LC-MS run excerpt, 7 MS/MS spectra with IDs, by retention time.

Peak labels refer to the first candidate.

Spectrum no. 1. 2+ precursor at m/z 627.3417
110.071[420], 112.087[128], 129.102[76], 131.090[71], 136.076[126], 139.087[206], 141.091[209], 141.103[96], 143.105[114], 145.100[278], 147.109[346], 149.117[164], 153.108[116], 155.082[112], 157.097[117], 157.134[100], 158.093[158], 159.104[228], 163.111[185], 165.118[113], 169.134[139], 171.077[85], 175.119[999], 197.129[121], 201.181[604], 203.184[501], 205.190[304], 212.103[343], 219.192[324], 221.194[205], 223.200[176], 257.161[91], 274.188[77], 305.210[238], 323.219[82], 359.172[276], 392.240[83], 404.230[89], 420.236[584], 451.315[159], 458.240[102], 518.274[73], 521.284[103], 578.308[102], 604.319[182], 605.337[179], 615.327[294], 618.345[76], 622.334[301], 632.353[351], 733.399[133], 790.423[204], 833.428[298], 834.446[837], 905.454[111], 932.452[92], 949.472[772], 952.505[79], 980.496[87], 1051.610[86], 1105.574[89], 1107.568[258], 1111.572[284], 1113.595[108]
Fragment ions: 175.119 y1 +R, 274.188 y2 +V, 632.353 y5 +PNF, 733.399 y6 +T, 834.446 y7 +T, 420.236 b1 +(+304.21)-N(+0.98), 521.284 b2 +T, 622.334 b3 +T, 833.428 b5 +PN, 980.496 b6 +F, 158.093 y1-NH3, 257.161 y2-NH3, 404.230 y3-NH3, 518.274 y4-NH3, 615.327 y5-NH3, 604.319 b3-H2O, 392.240 a1, 952.505 a6, 618.345 prec-H2O++, 359.172 PNF internal, 458.240 PNFV internal, 112.087 immonium R-NH3, 305.210 cleaved tag
Leading candidate: (+304.21)-N(+0.98)TTPNFVR
Confidence: 99%
Formula: C48[13C]7H88N15[15N]O17 | Monoisotopic mass: 1252.6719 Da | Precursor mass error: -2.4 ppm | Matched intensity: 40% | Bonds covered: 6 of 7 | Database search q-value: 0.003

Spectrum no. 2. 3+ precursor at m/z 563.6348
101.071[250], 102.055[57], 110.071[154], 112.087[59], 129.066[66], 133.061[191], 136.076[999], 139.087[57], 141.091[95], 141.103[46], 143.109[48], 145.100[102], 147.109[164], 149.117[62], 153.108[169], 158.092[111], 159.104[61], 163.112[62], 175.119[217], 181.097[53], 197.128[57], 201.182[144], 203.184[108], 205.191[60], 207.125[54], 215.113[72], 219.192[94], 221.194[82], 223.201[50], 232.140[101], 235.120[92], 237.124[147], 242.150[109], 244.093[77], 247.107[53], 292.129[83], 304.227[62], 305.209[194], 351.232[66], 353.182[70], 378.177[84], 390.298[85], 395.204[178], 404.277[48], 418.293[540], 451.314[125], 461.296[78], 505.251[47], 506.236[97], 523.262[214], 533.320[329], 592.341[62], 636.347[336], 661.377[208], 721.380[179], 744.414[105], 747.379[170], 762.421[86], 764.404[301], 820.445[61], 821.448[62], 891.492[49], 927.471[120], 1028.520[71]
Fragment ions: 175.119 y1 +R, 232.140 y2 +G, 395.204 y3 +Y, 523.262 y4 +Q, 636.347 y5 +L, 764.404 y6 +Q, 927.471 y7 +Y, 1028.520 y8 +T, 418.293 b1 +(+304.21)-I, 533.320 b2 +N(+0.98), 661.377 b3 +Q, 762.421 b4 +T, 158.092 y1-NH3, 215.113 y2-NH3, 378.177 y3-NH3, 505.251 y4-H2O, 506.236 y4-NH3, 747.379 y6-NH3, 744.414 b4-H2O, 390.298 a1, 242.150 QL internal, 244.093 N(+0.98)Q internal, 292.129 YQ internal, 101.071 immonium Q, 112.087 immonium R-NH3, 136.076 immonium Y
Leading candidate: (+304.21)-IN(+0.98)QTYQLQYGR
Confidence: 99%
Formula: C68[13C]7H117N20[15N]O23 | Monoisotopic mass: 1687.8836 Da | Precursor mass error: -0.6 ppm | Matched intensity: 60% | Bonds covered: 10 of 10 | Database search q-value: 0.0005

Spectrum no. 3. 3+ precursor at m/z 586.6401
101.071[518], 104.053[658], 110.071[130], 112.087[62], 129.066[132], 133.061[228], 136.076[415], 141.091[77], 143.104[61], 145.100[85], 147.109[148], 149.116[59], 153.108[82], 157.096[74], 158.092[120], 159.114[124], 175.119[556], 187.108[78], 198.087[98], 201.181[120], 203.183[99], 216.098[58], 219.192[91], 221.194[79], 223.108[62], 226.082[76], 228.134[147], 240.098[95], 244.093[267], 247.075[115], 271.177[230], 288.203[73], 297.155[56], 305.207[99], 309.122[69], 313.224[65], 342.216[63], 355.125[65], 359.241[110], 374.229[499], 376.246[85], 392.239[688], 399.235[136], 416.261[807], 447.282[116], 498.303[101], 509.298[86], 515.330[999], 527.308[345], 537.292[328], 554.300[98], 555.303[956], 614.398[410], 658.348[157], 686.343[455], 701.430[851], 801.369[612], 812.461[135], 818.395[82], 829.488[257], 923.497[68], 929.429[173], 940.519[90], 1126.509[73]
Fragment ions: 175.119 y1 +R, 288.203 y2 +I, 359.241 y3 +A, 416.261 y4 +G, 515.330 y5 +V, 614.398 y6 +V, 701.430 y7 +S, 829.488 y8 +Q, 392.239 b1 +(+304.21)-S, 555.303 b2 +Y, 686.343 b3 +M, 801.369 b4 +D, 929.429 b5 +Q, 158.092 y1-NH3, 271.177 y2-NH3, 342.216 y3-NH3, 399.235 y4-NH3, 498.303 y5-NH3, 812.461 y8-NH3, 940.519 y9-NH3, 537.292 b2-H2O, 1126.509 b7-H2O, 527.308 a2, 658.348 a3, 129.066 GA internal, 157.096 VG internal, 159.114 SV-CO internal, 187.108 SV internal, 198.087 QS-H2O internal, 216.098 QS internal, 228.134 VGA internal, 244.093 DQ internal, 247.075 MD internal, 101.071 immonium Q, 104.053 immonium M, 112.087 immonium R-NH3, 136.076 immonium Y
Leading candidate: (+304.21)-SYMDQQSVVGAIR
Confidence: 99%
Formula: C68[13C]7H124N21[15N]O24S | Monoisotopic mass: 1756.9085 Da | Precursor mass error: -5.7 ppm | Matched intensity: 80% | Bonds covered: 12 of 12 | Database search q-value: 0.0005

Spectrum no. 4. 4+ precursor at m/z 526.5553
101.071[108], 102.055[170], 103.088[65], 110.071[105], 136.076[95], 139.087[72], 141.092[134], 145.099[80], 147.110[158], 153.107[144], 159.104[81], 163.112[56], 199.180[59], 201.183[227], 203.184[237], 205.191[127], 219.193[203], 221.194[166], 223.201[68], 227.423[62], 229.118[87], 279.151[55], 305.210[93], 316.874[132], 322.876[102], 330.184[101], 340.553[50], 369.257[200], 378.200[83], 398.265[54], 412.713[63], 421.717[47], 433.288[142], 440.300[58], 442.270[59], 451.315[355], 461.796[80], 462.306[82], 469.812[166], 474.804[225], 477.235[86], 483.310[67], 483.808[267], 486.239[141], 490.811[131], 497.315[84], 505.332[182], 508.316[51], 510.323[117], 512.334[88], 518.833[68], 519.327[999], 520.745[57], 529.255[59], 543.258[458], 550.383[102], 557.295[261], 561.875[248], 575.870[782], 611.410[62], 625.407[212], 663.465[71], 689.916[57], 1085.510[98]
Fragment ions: 451.315 y1 +K(+304.21), 550.383 y2 +V, 663.465 y3 +L, 442.270 b1 +(+304.21)-H, 557.295 b2 +D, 279.151 b2++, 378.200 b4++ +PT, 421.717 b5++ +S, 486.239 b6++ +E, 1085.510 b7 +N, 543.258 b7++, 412.713 b5-H2O++, 477.235 b6-H2O++, 101.071 immonium Q, 102.055 immonium E, 110.071 immonium H, 305.210 cleaved tag
Leading candidate: (+304.21)-HDPTSENILQLVK(+304.21) as its M+1 isotope
Confidence: 98%
Formula: C79[13C]14H156N24[15N]2O28 | Monoisotopic mass: 2101.1993 Da | Matched intensity: 25% | Bonds covered: 9 of 12 | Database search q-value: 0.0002

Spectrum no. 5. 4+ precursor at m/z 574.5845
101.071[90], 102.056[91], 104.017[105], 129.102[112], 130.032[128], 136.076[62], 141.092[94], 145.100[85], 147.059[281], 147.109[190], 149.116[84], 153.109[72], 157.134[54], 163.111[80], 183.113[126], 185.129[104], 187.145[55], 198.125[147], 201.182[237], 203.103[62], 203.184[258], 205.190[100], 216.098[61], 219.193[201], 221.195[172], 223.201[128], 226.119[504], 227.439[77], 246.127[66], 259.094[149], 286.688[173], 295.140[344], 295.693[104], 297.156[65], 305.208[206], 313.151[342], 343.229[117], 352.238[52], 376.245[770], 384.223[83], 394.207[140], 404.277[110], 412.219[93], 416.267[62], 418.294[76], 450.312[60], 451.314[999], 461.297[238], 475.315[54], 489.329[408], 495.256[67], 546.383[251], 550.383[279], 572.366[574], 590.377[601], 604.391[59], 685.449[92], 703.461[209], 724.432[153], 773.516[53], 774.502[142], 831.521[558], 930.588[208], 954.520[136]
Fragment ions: 451.314 y1 +K(+304.21), 550.383 y2 +V, 724.432 y3 +C(+71.04), 954.520 y5 +TE, 376.245 b1 +(+304.21)-A, 489.329 b2 +I, 590.377 b3 +T, 703.461 b4 +I, 774.502 b5 +A, 831.521 b6 +G, 930.588 b7 +V, 572.366 b3-H2O, 685.449 b4-H2O, 157.134 IA-CO internal, 185.129 IA internal, 198.125 PQ-CO internal, 216.098 QS internal, 226.119 PQ internal, 295.140 PQS-H2O internal, 313.151 PQS internal, 412.219 VPQS internal, 101.071 immonium Q, 102.056 immonium E, 305.208 cleaved tag
Leading candidate: (+304.21)-AITIAGVPQSVTEC(+71.04)VK(+304.21)
Confidence: 90%
Formula: C87[13C]14H175N25[15N]2O30S | Monoisotopic mass: 2294.3129 Da | Precursor mass error: -1.8 ppm | Matched intensity: 60% | Bonds covered: 11 of 15 | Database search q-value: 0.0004

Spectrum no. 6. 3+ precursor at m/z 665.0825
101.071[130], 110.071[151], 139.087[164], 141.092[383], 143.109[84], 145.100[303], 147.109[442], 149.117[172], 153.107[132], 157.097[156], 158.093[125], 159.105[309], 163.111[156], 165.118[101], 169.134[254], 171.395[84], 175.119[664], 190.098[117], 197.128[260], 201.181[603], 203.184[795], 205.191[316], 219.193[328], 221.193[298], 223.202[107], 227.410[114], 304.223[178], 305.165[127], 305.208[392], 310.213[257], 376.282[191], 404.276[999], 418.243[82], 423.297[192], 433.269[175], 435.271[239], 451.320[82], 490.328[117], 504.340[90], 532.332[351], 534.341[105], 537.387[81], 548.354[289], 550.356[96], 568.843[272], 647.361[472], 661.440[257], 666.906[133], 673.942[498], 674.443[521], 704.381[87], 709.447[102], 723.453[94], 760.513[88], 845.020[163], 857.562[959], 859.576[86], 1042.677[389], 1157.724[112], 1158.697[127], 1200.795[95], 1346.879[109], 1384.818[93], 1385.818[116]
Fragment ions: 175.119 y1 +R, 435.271 y3 +LF, 548.354 y4 +L, 661.440 y5 +I, 760.513 y6 +V, 857.562 y7 +P, 1346.879 y9 +GK(+304.21), 673.942 y9++, 404.276 b1 +(+304.21)-V, 532.332 b2 +Q, 647.361 b3 +N(+0.98), 704.381 b4 +G, 568.843 b5++ +K(+304.21), 666.906 b7++ +PV, 723.453 b8++ +I, 158.093 y1-NH3, 305.165 y2-NH3, 418.243 y3-NH3, 376.282 a1, 504.340 a2, 310.213 PVI internal, 423.297 PVIL internal, 101.071 immonium Q, 674.443 y9++ 13C
Leading candidate: (+304.21)-VQN(+0.98)GK(+304.21)PVILLFR
Confidence: 99%
Formula: C79[13C]14H157N23[15N]2O22 | Monoisotopic mass: 1992.2345 Da | Precursor mass error: -4.4 ppm | Matched intensity: 46% | Bonds covered: 10 of 11 | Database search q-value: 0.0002 | From protein: Aladin (AAAS, A0A8C2XWG9) | Location: 429-440

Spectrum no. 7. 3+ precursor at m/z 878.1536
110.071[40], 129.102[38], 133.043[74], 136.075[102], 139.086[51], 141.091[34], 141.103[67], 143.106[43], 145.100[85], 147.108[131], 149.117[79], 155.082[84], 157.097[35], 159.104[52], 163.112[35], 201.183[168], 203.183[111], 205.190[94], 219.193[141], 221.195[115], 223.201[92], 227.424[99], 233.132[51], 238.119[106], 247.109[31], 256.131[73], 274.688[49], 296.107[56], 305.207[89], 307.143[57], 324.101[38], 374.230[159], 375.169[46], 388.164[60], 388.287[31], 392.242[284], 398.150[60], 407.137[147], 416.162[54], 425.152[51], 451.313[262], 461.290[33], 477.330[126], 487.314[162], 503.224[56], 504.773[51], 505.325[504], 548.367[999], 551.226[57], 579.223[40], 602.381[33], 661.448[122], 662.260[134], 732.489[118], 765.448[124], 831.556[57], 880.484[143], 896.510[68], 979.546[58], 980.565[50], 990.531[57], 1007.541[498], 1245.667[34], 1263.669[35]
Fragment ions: 451.313 y1 +K(+304.21), 548.367 y2 +P, 274.688 y2++, 661.448 y3 +L, 732.489 y4 +A, 831.556 y5 +V, 392.242 b1 +(+304.21)-S, 505.325 b2 +L, 602.381 b3 +P, 765.448 b4 +Y, 1007.541 b6 +NQ, 487.314 b2-H2O, 990.531 b6-NH3, 477.330 a2, 979.546 a6, 155.082 PG internal, 296.107 C(+57.02)Y-CO internal, 324.101 C(+57.02)Y internal, 503.224 PYNQ internal, 579.223 PGTC(+57.02)Y internal, 133.043 immonium C(cam), 136.075 immonium Y
Leading candidate: (+304.21)-SLPYNQPGTC(+57.02)YTLVALPK(+304.21) as its M+2 isotope
Confidence: 99%
Formula: C106[13C]14H192N28[15N]2O33S | Monoisotopic mass: 2629.4399 Da | Matched intensity: 55% | Bonds covered: 10 of 17 | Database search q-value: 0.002

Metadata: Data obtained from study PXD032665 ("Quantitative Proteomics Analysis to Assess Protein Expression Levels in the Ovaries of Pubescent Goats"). Organism of origin: Capra hircus. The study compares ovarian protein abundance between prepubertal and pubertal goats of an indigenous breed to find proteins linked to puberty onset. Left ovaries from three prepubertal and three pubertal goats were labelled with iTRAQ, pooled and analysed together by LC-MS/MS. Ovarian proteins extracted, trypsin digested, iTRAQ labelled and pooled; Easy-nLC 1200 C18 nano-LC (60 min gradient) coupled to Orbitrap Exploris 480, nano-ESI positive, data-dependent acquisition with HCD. Sample conditions: strain: Anhui white goat; material: ovary; itraq mix: prepubertal and pubertal ovaries. Digested with trypsin.